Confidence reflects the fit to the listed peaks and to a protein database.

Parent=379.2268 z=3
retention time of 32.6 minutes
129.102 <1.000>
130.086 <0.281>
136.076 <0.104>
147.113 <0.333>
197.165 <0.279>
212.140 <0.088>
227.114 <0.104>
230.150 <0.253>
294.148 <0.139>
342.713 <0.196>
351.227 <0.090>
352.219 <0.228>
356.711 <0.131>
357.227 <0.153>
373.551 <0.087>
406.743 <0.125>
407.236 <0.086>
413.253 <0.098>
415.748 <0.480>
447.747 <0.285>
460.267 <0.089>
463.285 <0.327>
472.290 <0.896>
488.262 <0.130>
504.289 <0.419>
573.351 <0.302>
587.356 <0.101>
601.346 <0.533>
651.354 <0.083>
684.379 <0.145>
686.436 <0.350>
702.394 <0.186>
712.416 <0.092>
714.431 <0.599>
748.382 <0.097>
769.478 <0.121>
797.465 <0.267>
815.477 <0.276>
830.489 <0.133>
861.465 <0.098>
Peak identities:
147.113  y1
294.148  y2
407.236  y3
651.354  y5
447.747  y7^2+
504.289  y8^2+
129.102  y1-18
130.086  y1-17
230.150  y2-64
587.356  y5-64
830.489  y7-64
415.748  y7-64^2+
472.290  y8-64^2+
712.416  b6-17
356.711  b6-17^2+
413.253  b7-17^2+
373.551  precursor-17^3+
357.227  int ISR
488.262  int SRPF
Peptide: KISRPFLM[Oxidation]K
Est. probability: 99%
Modifications: oxidation on M8 | Chemical formula: C52H90N14O12S | Monoisotopic mass: 1134.6583 Da | Precursor error: +0.2 ppm | Matched intensity: 53% | Cleavages seen: 6 of 8 | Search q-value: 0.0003 | Protein: Nostrin (NOSTRIN, Q8IVI9) | Position in protein: 401-409 | Neutral mass: 1134.659 Da | Order not shown by the fragments: S3-R4, P5-F6

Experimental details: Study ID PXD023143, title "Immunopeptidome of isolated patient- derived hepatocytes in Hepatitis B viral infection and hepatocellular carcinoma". Biological source: Homo sapiens. Conditions of this sample: extract: HLA-I bound peptides (immunoprecipitation). The peptides were analyzed without enzymatic digestion. For these measurements the instrument was Orbitrap Fusion Lumos and fragmentation was done by HCD.